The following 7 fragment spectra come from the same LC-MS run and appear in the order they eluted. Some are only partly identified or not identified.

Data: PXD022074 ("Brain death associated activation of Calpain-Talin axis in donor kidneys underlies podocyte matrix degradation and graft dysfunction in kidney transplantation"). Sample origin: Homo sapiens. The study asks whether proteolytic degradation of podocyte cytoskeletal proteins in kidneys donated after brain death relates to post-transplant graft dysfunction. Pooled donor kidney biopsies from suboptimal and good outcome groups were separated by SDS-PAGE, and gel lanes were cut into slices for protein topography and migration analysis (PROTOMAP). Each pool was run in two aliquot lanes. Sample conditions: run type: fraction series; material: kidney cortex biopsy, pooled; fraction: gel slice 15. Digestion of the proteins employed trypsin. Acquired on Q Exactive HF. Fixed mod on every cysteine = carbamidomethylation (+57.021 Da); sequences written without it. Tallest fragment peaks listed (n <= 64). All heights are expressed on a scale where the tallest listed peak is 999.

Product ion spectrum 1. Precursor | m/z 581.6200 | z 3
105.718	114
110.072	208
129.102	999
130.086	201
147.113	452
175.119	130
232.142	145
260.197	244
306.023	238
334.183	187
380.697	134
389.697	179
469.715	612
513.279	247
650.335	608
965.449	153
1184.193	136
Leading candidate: QRVEHQCLSSEELK
Assignment confidence: 90%
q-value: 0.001 | Protein match: Peroxisomal sarcosine oxidase (PIPOX, Q9P0Z9) | Location: 113-126
Assignments: imm(H) at 110.072, y1-H2O at 129.102, y1-NH3 at 130.086, y1 at 147.113, y2 at 260.197, b6-H2O^2 at 380.697, b6^2 at 389.697, b7^2 at 469.715, b4 at 513.279, b5 at 650.335, y8 at 965.449

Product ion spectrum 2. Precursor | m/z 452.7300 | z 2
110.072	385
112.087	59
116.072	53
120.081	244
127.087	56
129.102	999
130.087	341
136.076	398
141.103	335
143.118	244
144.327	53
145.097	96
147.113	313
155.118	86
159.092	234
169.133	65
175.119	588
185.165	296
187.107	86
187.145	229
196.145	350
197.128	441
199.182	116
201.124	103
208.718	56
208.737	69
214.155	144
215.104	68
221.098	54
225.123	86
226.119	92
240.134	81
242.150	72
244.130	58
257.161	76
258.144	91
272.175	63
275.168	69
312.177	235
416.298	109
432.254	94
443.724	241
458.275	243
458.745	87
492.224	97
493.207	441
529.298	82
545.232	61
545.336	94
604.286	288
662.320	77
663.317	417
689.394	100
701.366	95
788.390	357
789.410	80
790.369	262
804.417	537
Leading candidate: none found

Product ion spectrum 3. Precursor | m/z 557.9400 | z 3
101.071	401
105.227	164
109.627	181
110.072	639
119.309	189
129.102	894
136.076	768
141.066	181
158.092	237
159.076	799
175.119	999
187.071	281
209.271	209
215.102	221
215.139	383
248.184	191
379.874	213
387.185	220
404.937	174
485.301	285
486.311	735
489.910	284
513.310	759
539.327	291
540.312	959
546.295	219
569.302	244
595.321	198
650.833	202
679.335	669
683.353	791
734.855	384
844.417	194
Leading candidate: GEQGYGFHLHGEKGR
Assignment confidence: 99%
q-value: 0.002 | Protein match: Na(+)/H(+) exchange regulatory cofactor NHE-RF2 (NHERF2, Q15599) | Location: 17-31
Assignments: imm(Q) at 101.071, imm(H) at 110.072, imm(Y) at 136.076, y1-NH3 at 158.092, a2 at 159.076, y1 at 175.119, b2 at 187.071, y5 at 546.295, y10^2 at 569.302, y11^2 at 650.833, y12^2 at 679.335, y6 at 683.353, y13-NH3^2 at 734.855

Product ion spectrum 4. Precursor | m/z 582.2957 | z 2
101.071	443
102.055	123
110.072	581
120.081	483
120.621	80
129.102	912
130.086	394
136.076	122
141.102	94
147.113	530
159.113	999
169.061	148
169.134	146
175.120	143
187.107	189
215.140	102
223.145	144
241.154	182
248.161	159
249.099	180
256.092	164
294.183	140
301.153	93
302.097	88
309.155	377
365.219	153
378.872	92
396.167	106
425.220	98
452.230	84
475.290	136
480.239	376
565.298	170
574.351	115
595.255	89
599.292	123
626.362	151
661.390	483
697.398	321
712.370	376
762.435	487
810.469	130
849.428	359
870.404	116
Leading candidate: SVQHFAEAFK
Assignment confidence: 99%
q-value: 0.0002 | Protein match: WW domain-containing oxidoreductase (WWOX, Q9NZC7) | Location: 189-198
Assignments: imm(Q) at 101.071, imm(E) at 102.055, imm(H) at 110.072, imm(F) at 120.081, y1-H2O at 129.102, y1-NH3 at 130.086, y1 at 147.113, a2 at 159.113, b2 at 187.107, y2 at 294.183, y3 at 365.219, y7^2 at 425.220, b4 at 452.230, y8-H2O^2 at 480.239, y5 at 565.298, b5 at 599.292, y6 at 712.370, y7 at 849.428, b8 at 870.404

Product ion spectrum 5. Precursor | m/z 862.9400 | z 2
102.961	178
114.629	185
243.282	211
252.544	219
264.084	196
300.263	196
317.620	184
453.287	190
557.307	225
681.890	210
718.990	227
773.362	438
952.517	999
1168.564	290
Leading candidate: LRLCDDGPQLPTSPR
Assignment confidence: 60%
Alternatives: other, 40%
Assignments: y5 at 557.307, b6 at 773.362, y9 at 952.517, b10 at 1168.564

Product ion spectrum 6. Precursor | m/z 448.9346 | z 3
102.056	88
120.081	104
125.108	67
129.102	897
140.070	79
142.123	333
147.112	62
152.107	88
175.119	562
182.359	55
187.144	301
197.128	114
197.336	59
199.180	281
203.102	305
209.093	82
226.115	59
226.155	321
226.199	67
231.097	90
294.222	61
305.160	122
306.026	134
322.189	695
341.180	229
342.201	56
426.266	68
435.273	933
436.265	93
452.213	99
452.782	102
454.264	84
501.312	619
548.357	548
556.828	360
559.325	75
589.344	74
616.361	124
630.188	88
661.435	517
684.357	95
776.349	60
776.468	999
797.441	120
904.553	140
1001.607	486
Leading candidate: LTEPKDLLIFR
Assignment confidence: 99%
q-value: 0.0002 | Protein match: Mannose-6-phosphate isomerase (MPI, P34949) | Location: 408-418
Assignments: imm(E) at 102.056, imm(F) at 120.081, y1 at 175.119, a2 at 187.144, b2-H2O at 197.128, int. TE-CO at 203.102, int. PK at 226.155, int. TE at 231.097, y2-NH3 at 305.160, y2 at 322.189, int. PKD at 341.180, int. DLL at 342.201, y3 at 435.273, y7^2 at 452.782, int. PKDL at 454.264, y8^2 at 501.312, y4 at 548.357, y9-H2O^2 at 556.828, y10^2 at 616.361, y5 at 661.435, b6 at 684.357, y6 at 776.468, b7 at 797.441, y7 at 904.553, y8 at 1001.607

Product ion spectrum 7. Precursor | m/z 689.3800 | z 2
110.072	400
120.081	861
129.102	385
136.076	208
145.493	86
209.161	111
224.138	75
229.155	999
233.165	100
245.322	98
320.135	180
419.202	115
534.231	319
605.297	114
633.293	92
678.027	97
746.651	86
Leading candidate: (pyro)-QAHVDVKFQLPI
Assignment confidence: 90%
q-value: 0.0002 | Protein match: Succinate--CoA ligase [ADP-forming] subunit beta, mitochondrial (SUCLA2, Q9P2R7) | Location: 452-463
Assignments: imm(H) at 110.072, imm(F) at 120.081, y2 at 229.155, b3 at 320.135, b4 at 419.202, b5 at 534.231, b6 at 633.293